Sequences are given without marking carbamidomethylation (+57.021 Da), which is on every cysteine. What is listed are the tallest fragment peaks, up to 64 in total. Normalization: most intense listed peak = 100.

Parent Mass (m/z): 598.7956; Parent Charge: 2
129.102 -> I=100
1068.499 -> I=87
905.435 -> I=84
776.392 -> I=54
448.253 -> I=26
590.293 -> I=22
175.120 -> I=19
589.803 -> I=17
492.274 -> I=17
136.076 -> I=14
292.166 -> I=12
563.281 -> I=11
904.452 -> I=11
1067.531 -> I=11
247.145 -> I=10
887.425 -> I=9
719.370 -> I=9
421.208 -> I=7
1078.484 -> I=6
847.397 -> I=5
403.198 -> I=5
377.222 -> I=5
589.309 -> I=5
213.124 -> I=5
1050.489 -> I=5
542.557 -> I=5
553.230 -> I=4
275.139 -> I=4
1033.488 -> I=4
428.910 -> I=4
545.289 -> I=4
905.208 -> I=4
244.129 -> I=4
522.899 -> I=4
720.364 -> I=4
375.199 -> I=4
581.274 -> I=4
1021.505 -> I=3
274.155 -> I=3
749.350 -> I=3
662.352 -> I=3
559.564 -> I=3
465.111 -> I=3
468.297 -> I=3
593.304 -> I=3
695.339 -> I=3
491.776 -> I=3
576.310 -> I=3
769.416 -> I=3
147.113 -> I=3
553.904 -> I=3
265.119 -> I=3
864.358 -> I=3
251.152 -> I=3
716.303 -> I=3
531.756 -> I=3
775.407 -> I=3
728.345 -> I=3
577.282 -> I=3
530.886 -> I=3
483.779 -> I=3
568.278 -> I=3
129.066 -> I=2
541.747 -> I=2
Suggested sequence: KYEGGVDATTR
Confidence: very strong
Other candidates: -
Mods: none; Elemental formula: C50H81N15O19; Calculated monoisotopic mass: 1195.5833 Da; Precursor mass error: -5.6 ppm; Bonds covered: 8 of 10; Order taken from the database: A8-T10
Assigned peaks: Imm-Y (136.076) | y1 (175.120) | b2-H2O (274.155) | b2-NH3 (275.139) | b2 (292.166) | b3-H2O (403.198) | b3 (421.208) | y4 (448.253) | y5 (563.281) | prec-NH3^2+ (590.293) | y6 (662.352) | y7 (719.370) | b7 (749.350) | y8 (776.392) | y9-H2O (887.425) | y9 (905.435) | y10-H2O (1050.489) | y10 (1068.499)

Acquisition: Digest: trypsin. Peptides were fragmented with HCD and the spectra were recorded on LTQ Orbitrap Elite.